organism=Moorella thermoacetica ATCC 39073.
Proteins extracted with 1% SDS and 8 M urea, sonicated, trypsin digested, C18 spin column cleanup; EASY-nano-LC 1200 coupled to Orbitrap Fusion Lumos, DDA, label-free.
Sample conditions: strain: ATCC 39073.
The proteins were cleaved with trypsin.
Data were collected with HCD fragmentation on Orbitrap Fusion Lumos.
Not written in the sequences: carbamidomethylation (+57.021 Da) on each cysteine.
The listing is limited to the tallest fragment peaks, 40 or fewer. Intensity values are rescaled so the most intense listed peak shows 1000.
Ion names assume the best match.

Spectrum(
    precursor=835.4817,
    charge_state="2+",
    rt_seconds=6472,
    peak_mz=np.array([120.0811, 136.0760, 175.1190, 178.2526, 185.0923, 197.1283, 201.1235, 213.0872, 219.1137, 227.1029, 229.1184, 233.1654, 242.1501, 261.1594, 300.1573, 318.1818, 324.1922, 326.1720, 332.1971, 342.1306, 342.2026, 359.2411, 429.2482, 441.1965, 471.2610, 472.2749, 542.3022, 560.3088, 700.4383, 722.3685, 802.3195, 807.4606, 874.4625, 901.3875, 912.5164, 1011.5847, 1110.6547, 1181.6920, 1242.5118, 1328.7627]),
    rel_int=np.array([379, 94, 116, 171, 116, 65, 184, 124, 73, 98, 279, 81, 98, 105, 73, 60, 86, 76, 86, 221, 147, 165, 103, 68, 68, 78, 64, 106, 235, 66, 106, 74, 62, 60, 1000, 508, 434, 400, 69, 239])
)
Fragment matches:
- y1, 175.1190
- y3, 359.2411
- y6, 700.4383
- y8, 912.5164
- y9, 1011.5847
- y10, 1110.6547
- y11, 1181.6920
- y12, 1328.7627
- b2, 229.1184
- b3, 342.2026
- b5, 560.3088
- b3-H2O, 324.1922
- b4-H2O, 471.2610
- b5-H2O, 542.3022
- a2, 201.1235
- int. PD-CO, 185.0923
- int. VP, 197.1283
- int. PD, 213.0872
- int. FA, 219.1137
- int. LF-CO, 233.1654
- int. LF, 261.1594
- int. LDA, 300.1573
- int. FAV, 318.1818
- int. PDL, 326.1720
- int. LFA, 332.1971
- Imm-F, 120.0811
Putative IDs:
1. EVLFAVVPDLLDALR: tentative, 50%
2. EVLFAVVPDLLDAIR: tentative, 50%
These differ only by I and L, which have the same mass.
Observed mass: 1668.949 Da